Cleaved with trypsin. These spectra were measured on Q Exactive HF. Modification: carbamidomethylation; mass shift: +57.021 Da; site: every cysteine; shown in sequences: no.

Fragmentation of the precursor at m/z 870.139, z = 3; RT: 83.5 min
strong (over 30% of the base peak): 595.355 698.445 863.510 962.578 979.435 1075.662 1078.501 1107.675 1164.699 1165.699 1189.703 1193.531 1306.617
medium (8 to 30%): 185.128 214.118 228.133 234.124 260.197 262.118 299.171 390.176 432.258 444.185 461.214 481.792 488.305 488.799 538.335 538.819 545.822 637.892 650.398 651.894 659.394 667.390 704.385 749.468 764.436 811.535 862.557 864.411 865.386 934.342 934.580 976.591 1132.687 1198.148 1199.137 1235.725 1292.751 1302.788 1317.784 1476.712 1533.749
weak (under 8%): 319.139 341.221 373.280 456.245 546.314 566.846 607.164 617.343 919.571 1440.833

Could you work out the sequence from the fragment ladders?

In neutral form, the 3+ precursor at m/z 870.139 has a mass of 2607.395 Da.

y-ion ladder, read starting at the C-terminus, from H2O plus a proton (19.018):
y2 260.197: +241.179 = a mass that would fit K + L/I
y3 373.280: +113.083 = L/I
y4 488.305: +115.025 = D
y5 617.343: +129.038 = E
y6 704.385: +87.042 = S
y7 864.411: +160.026 = C(+57.02)
y8 979.435: +115.024 = D
y9 1078.501: +99.066 = V
y10 1193.531: +115.030 = D
y11 1306.617: +113.086 = L/I
y13 1476.712: +170.095 = a mass that would fit A + V, or G + L/I
y14 1533.749: +57.037 = G
From the last y ion to the intact peptide (MH+): 1074.65 = unidentified residues

We read the b series from the N-terminus, starting from a proton (1.007):
b2 214.118: +213.111 = a mass that would fit G + R, or N + V
b? 667.390: +453.272 = unidentified residues
b? 764.436: +97.046 = P
b? 863.510: +99.074 = V
b? 962.578: +99.068 = V
b? 1075.662: +113.084 = L/I
b? 1132.687: +57.025 = G
b? 1189.703: +57.016 = G
b? 1302.788: +113.085 = L/I

From these steps alone: {213.111}{453.272}PVVLGGLLDVDCSEDL{241.179}. L stands for leucine or isoleucine, which have the same mass.

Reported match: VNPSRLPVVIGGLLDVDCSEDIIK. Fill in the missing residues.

213.111: VN, 213.111 by calculation
453.272: PSRL, 453.270 by calculation
241.179: IK, 241.179 by calculation
Whole peptide: calculated 2607.394 Da, measured 2607.395.

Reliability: 99%
Ions assigned:
214.118: b2
228.133: int(IGG)
260.197: y2
341.221: int(IGGL)
373.280: y3
432.258: b8++
481.792: b9++
488.305: y4
538.335: b10++
566.846: b11++
595.355: b12++
617.343: y5
650.398: int(PSRLPV)
651.894: b13++
667.390: b6
704.385: y6
764.436: b7
863.510: b8
864.411: y7
934.580: a9
962.578: b9
979.435: y8
1075.662: b10
1078.501: y9
1132.687: b11
1189.703: b12
1193.531: y10
1198.148: y22++
1302.788: b13
1306.617: y11
1476.712: y13
1533.749: y14